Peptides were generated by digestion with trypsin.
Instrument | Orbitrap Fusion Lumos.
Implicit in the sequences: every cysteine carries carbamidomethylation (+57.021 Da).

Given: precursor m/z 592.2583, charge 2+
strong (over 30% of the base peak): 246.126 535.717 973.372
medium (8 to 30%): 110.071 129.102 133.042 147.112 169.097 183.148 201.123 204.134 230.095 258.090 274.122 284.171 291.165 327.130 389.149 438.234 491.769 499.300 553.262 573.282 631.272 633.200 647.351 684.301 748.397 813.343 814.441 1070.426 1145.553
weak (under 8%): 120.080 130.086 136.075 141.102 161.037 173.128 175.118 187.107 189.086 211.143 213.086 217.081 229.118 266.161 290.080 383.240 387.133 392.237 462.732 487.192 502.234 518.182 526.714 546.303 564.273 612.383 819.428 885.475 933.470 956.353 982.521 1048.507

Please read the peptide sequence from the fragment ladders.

The precursor is at m/z 592.2583, its charge is 2+, and its neutral mass is 1182.502 Da.

The y series is read from the C-terminus and starts from water plus a proton (19.018):
y1 147.112: +128.094 = K
y2 204.134: +57.022 = G
y3 291.165: +87.031 = S
y4 438.234: +147.069 = F
y5 553.262: +115.028 = D
y6 684.301: +131.039 = M
y7 813.343: +129.042 = E
y8 973.372: +160.029 = C(+57.02)
y9 1070.426: +97.054 = P
Delta mass, final y ion to intact peptide (MH+): 113.08 = L/I

Matched peptide: LPCEMDFSGK. Calculated mass: 1182.505 Da. Telling L from I takes more than these masses.

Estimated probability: 0.99
Ion assignments: 120.080 [imm(F)], 129.102 [y1-H2O], 130.086 [y1-NH3], 133.042 [imm(C(cam))], 147.112 [y1], 183.148 [a2], 187.107 [y2-NH3], 204.134 [y2], 211.143 [b2], 230.095 [int(PC-CO)], 258.090 [int(PC)], 290.080 [int(CE)], 291.165 [y3], 387.133 [int(PCE)], 438.234 [y4], 487.192 [y8^2], 526.714 [y9-H2O^2], 535.717 [y9^2], 553.262 [y5], 633.200 [int(PCEMD)], 684.301 [y6], 813.343 [y7], 956.353 [y8-NH3], 973.372 [y8], 1070.426 [y9]
Likely co-fragmented peptide: CIDLEPDNATTYVHK [z=3] - 274.122 [b2], 284.171 [y2], 383.240 [y3], 389.149 [b3], 502.234 [b4], 546.303 [y4], 631.272 [b5], 647.351 [y5], 748.397 [y6], 1048.507 [y9], 1145.553 [y10]